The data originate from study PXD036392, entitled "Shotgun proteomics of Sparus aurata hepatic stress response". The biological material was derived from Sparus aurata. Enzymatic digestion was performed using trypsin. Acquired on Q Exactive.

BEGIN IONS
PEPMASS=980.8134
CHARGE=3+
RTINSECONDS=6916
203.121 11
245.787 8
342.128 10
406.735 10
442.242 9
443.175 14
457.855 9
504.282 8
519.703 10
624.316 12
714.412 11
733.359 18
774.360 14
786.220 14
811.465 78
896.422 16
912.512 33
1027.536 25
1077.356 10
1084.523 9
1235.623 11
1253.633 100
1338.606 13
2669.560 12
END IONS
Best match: MVVGQAGMPGPAGGLGGSYPEDTPPIETVR, weak
Neutral mass: 2939.418 Da
Ions assigned: a2 (203.121), int. PED (342.128), int. PEDT (443.175), y6 (714.412), b8 (774.360), y7 (811.465), y8 (912.512), y9 (1027.536), y11-18 (1235.623), y11 (1253.633)